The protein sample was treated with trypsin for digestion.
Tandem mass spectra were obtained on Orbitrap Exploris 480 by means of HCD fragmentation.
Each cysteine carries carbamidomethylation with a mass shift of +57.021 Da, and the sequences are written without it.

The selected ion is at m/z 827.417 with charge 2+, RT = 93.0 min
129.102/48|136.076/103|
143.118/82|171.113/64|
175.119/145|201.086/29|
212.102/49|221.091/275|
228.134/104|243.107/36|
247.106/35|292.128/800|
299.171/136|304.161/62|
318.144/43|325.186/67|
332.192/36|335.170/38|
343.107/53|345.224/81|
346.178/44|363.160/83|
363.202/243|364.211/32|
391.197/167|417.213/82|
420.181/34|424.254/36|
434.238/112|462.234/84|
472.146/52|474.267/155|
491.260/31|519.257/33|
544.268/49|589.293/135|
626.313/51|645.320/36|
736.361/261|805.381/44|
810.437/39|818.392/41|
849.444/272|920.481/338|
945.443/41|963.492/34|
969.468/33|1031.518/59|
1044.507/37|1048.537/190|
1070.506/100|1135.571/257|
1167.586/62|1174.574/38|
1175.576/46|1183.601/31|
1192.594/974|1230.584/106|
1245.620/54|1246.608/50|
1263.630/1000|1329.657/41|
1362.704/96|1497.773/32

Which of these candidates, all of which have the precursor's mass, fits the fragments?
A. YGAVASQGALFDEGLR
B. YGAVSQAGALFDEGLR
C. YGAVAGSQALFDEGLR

(C)
Matched b and y ions by option: 15 for A, 14 for B and 18 for C.

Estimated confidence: very strong, 99%
Peak assignments: {"175.119": "y1", "345.224": "y3", "474.267": "y4", "589.293": "y5", "736.361": "y6", "849.444": "y7", "920.481": "y8", "1048.537": "y9", "1135.571": "y10", "1192.594": "y11", "1263.630": "y12", "1362.704": "y13", "221.091": "b2", "292.128": "b3", "391.197": "b4", "462.234": "b5", "519.257": "b6", "805.381": "b9", "1031.518": "y9-NH3", "1174.574": "y11-H2O", "1175.576": "y11-NH3", "1245.620": "y12-H2O", "1246.608": "y12-NH3", "363.202": "a4", "434.238": "a5", "491.260": "a6", "143.118": "internal AV-CO", "171.113": "internal AV", "228.134": "internal GAV", "299.171": "internal GAVA", "136.076": "Y immonium"}
Probably co-isolated: NPLVWVEGNQINDR (2+, m/z 827.42): b2 212.102, b3 325.186, b4 424.254, y8 945.443, y9 1044.507, y10 1230.584, y11 1329.657